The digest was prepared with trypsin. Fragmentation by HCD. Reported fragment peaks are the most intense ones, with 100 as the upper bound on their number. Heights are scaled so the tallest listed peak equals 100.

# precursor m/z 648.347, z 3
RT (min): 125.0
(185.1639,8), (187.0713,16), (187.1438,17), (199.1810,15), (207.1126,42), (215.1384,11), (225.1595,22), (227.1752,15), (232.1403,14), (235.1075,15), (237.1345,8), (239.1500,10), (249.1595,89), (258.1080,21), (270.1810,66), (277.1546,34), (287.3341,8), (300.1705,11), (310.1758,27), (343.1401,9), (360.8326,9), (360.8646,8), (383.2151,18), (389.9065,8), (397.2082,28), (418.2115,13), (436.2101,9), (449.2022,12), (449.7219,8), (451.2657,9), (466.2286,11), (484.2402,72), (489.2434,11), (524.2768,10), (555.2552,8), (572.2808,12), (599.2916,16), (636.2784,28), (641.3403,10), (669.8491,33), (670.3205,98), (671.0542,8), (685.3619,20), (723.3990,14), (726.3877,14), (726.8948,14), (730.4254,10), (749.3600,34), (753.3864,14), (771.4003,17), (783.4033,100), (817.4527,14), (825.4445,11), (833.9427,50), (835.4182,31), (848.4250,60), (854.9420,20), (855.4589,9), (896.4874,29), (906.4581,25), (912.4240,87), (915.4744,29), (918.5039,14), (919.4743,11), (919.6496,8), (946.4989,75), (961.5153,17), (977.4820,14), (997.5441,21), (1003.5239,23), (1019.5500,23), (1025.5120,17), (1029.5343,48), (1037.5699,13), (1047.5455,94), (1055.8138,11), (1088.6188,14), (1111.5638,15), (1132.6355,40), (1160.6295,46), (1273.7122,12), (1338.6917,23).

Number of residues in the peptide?
Length: 16 residues.

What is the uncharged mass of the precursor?
Mass (neutral) 1942.019 Da, computed as (m/z − 1.00728) × 3.

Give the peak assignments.
310.1758 (y2) | 397.2082 (y3) | 484.2402 (y4) | 670.3205 (y5) | 783.4033 (y6) | 896.4874 (y7) | 997.5441 (y8) | 833.9427 (y14²⁺) | 915.4744 (y15²⁺) | 277.1546 (b2) | 730.4254 (b6) | 817.4527 (b7) | 946.4989 (b8) | 1047.5455 (b9) | 524.2768 (b9²⁺) | 1160.6295 (b10) | 1273.7122 (b11) | 466.2286 (y4-H2O) | 1029.5343 (b9-H2O) | 249.1595 (a2) | 918.5039 (a8) | 1019.5500 (a9) | 1132.6355 (a10) | 187.1438 (internal TI-CO) | 199.1810 (internal II-CO) | 215.1384 (internal TI) | 227.1752 (internal II) | 300.1705 (internal IW)

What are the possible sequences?
LYVRPTSETIIWSSYK
Certainty: 0.99
Close rivals: nothing close
Likely co-fragmented peptide: YAGEAIGGLYLHVTDHAR (3+, m/z 648.33): 235.1075 (b2) | 383.2151 (y3) | 599.2916 (y5) | 835.4182 (y7) | 1111.5638 (y9) | 1338.6917 (y12)